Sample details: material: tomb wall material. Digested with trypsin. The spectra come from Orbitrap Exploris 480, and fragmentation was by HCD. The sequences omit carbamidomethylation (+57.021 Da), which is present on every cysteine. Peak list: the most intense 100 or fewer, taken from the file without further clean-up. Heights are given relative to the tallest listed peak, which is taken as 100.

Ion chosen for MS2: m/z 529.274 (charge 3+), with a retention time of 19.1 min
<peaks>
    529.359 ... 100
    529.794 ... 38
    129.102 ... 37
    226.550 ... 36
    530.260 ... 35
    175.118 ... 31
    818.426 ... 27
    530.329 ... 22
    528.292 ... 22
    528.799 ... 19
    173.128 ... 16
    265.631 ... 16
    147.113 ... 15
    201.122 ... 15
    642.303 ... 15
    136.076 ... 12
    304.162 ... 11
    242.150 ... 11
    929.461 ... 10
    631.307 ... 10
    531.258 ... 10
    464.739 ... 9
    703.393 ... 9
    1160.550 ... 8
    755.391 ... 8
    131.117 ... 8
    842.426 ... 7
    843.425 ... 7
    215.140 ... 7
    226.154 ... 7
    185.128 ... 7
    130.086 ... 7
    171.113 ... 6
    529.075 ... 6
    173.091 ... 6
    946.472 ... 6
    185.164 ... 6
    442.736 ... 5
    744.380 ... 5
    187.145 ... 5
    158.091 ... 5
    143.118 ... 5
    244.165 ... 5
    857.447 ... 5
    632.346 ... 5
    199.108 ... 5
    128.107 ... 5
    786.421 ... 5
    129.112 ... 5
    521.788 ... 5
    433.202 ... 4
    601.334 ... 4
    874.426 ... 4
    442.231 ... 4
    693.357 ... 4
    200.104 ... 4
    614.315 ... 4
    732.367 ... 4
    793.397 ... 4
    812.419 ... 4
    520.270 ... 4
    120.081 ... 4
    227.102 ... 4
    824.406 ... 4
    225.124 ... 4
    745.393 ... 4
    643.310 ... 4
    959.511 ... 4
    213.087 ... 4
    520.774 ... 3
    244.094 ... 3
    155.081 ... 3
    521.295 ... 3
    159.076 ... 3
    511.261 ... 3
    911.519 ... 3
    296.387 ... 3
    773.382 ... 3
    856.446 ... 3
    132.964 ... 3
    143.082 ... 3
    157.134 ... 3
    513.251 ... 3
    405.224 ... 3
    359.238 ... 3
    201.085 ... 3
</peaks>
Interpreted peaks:
* 175.118 = y1
* 304.162 = y2
* 433.202 = y3
* 265.631 = y4^2
* 631.307 = y5
* 744.380 = y6
* 1160.550 = y10
* 693.357 = y12^2
* 201.122 = b2
* 242.150 = b5^2
* 842.426 = b8
* 158.091 = y1-NH3
* 824.406 = b8-H2O
* 520.270 = b10-NH3^2
* 173.128 = a2
* 129.112 = imm(R)
* 520.774 = b10-NH3^2 13C
* 843.425 = b8 13C
Match: VTPKGETELTPEER
How sure: 0.99
PTMs: none
Share of listed intensity explained: 20%
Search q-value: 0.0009
Stretches of unproven order: V1-T2, P3-K4, E6-E8